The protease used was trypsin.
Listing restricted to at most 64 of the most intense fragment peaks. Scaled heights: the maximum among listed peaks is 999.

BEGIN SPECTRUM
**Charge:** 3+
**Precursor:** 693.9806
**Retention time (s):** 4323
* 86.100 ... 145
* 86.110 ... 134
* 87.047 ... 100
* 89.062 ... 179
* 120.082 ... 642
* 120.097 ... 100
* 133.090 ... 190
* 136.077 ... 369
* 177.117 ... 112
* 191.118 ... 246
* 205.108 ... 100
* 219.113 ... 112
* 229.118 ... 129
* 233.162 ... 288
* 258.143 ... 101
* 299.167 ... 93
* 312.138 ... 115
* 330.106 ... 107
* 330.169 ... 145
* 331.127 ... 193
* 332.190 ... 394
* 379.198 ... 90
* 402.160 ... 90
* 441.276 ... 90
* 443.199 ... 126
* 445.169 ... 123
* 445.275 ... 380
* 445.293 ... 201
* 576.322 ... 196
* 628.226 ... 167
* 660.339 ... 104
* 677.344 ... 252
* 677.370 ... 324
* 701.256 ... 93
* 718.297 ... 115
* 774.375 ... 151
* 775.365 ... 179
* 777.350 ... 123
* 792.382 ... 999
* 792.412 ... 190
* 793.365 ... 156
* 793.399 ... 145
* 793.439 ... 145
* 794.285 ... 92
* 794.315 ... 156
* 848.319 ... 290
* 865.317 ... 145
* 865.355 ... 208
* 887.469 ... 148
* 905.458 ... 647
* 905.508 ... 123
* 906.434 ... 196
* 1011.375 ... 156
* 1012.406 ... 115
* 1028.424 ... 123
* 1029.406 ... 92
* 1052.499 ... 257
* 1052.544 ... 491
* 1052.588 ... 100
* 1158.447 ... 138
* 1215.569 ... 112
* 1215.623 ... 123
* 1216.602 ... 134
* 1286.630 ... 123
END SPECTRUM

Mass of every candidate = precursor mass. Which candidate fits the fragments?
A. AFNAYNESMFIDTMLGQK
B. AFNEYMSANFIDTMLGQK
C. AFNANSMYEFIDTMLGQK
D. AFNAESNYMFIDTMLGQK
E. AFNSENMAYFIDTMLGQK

E, peptide AFNSENMAYFIDTMLGQK. The number of matched b and y ions is 9 for A, 9 for B, 9 for C, 10 for D and 13 for E.

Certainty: 99%
Explained peaks: 120.08 immonium F, 136.08 immonium Y, 191.12 a2, 219.11 b2, 229.12 int. ID, 258.14 y2-NH3, 330.17 int. IDT, 331.13 int. NSE, 332.19 y3, 445.17 int. NSEN, 445.28 y4, 576.32 y5, 660.34 y6-NH3, 677.37 y6, 774.38 y7-H2O, 775.37 y7-NH3, 792.38 y7, 794.32 b7, 848.32 b8-NH3, 865.36 b8, 887.47 y8-H2O, 905.46 y8, 1011.38 b9-NH3, 1028.42 b9, 1052.54 y9, 1158.45 b10-NH3, 1215.62 y10, 1286.63 y11